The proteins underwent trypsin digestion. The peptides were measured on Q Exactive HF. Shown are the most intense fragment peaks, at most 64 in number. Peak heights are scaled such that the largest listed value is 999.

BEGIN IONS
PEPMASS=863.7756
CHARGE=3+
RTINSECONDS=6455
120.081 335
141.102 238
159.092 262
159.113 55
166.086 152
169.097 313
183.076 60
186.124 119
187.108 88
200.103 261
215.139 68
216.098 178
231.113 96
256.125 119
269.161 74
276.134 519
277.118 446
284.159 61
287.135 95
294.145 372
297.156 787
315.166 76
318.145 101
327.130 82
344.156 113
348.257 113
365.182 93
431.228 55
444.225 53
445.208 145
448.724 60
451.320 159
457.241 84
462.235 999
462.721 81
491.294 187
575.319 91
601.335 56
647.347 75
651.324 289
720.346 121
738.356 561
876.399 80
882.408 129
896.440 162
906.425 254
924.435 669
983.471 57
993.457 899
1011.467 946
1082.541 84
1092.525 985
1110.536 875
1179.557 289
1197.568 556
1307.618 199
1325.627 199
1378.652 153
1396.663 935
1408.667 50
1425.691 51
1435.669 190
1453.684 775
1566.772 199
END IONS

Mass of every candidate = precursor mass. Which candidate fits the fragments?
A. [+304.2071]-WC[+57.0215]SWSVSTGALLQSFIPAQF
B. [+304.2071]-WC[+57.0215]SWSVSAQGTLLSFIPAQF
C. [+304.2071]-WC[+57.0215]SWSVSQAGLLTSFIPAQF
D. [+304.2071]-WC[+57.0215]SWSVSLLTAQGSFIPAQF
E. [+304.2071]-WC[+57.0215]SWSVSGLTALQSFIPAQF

C
Counting the matched b and y ions gives 12 for A, 14 for B, 16 for C, 12 for D and 12 for E.

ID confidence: secure, 99%
Ions assigned: 120.08 -> imm F, 141.10 -> PA-CO internal, 159.09 -> imm W, 159.11 -> SV-CO internal, 166.09 -> y1, 169.10 -> PA internal, 187.11 -> SV internal, 200.10 -> QA internal, 215.14 -> LT internal, 216.10 -> SQ internal, 276.13 -> y2-H2O, 277.12 -> y2-NH3, 287.14 -> SQA internal, 294.15 -> y2, 297.16 -> PAQ internal, 315.17 -> VSQ internal, 344.16 -> SQAG internal, 365.18 -> y3, 444.23 -> y4-H2O, 445.21 -> y4-NH3, 462.24 -> y4, 491.29 -> b1, 575.32 -> y5, 651.32 -> b2, 720.35 -> b3-H2O, 738.36 -> b3, 896.44 -> a4, 906.43 -> b4-H2O, 924.44 -> b4, 983.47 -> a5, 993.46 -> b5-H2O, 1011.47 -> b5, 1082.54 -> a6, 1092.53 -> b6-H2O, 1110.54 -> b6, 1179.56 -> b7-H2O, 1197.57 -> b7, 1307.62 -> b8-H2O, 1325.63 -> b8, 1378.65 -> b9-H2O, 1396.66 -> b9, 1425.69 -> a10, 1435.67 -> b10-H2O, 1453.68 -> b10, 1566.77 -> b11